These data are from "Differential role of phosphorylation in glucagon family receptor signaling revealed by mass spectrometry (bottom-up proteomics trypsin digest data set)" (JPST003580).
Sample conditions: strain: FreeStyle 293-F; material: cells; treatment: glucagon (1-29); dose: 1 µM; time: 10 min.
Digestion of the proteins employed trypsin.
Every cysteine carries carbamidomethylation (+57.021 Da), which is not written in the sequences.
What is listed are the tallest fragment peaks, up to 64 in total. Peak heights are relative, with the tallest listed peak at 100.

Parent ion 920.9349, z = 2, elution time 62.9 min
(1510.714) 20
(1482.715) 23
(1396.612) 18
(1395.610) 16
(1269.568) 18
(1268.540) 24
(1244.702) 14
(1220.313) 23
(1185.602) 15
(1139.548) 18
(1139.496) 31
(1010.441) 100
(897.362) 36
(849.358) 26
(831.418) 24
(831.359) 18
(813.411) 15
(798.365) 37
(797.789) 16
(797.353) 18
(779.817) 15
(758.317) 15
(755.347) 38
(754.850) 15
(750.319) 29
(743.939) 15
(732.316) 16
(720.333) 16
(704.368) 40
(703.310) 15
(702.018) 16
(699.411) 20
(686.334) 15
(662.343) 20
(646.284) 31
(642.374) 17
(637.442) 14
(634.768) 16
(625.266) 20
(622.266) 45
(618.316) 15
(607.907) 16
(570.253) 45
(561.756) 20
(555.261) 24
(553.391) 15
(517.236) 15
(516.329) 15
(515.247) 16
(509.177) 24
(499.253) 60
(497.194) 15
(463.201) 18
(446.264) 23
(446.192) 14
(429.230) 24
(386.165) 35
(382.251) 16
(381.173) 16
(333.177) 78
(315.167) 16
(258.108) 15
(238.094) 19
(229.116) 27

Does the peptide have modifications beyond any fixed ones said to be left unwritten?
Yes, it bears oxidation on M7.

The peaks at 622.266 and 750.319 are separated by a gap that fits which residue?
The difference is 128.053, which corresponds to glutamine (Q), residue mass 128.059.

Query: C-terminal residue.
L/I (leucine or isoleucine).

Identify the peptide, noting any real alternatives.
YCGQLQM(ox)IQEQISNL
How sure: 99%
Also possible: none

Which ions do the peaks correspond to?
229.116: y2-NH3, 315.167: y3-H2O, 333.177: y3, 386.165: internal QEQ, 429.230: y4-NH3, 446.264: y4, 499.253: internal IQEQ, 509.177: b4, 622.266: b5, 686.334: y6-NH3, 732.316: b6-H2O, 750.319: b6, 813.411: y7-H2O, 831.418: y7, 897.362: b7, 1010.441: b8, 1395.610: b11, 1396.612: b11 13C

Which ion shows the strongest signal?
The identity of the m/z 1010.441 peak is b8: the first 8 residues (YCGQLQMI), charge 1+.

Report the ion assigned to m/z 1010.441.
The peak at m/z 1010.441 is the ion b8, which here means the first 8 residues (YCGQLQMI), charge 1+.